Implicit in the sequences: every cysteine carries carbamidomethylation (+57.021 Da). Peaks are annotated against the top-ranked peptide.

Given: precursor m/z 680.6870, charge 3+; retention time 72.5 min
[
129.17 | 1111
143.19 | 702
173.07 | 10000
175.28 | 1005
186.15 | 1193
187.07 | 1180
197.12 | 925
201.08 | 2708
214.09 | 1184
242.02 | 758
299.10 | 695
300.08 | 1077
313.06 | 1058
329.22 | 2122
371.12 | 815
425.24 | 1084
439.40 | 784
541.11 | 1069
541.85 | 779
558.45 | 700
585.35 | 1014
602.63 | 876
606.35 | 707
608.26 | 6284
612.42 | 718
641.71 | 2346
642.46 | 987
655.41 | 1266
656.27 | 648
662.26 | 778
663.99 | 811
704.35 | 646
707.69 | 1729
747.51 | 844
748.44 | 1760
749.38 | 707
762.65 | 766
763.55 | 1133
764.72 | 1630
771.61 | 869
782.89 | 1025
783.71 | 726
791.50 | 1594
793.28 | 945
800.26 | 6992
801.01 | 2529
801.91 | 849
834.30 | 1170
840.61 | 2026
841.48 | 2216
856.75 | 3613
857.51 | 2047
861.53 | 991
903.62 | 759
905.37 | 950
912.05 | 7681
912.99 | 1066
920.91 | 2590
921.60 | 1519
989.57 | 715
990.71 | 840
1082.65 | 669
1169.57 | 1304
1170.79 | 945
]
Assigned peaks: a2 at 173.07, y1 at 175.28, b2 at 201.08, b3 at 329.22, y3 at 425.24, y9++ at 541.85, y10++ at 585.35, y16-H2O+++ at 608.26, y5 at 655.41, y5 13C at 656.27, y12++ at 707.69, y13-H2O++ at 762.65, y13++ at 771.61, y14++ at 800.26, y7 at 840.61, y15++ at 856.75, y16++ at 920.91, y9 at 1082.65, y10 at 1169.57
Suggested sequence: TVQLGQMLSEIGKTESYR
Estimated confidence: almost certain, 99%
Mods: none
Molecular formula: C87H146N24O30S
Matched intensity: 46%
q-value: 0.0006

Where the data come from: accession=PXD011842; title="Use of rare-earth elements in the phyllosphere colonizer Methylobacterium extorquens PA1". The specimen is from Methylorubrum extorquens PA1. Recorded for this sample: strain: PA1; material: bacterial cells. The protein sample was treated with trypsin for digestion. The mass spectrometer used was Orbitrap Fusion, with HCD as the fragmentation method. Fragment masses are of low resolution, good to about 0.5 m/z.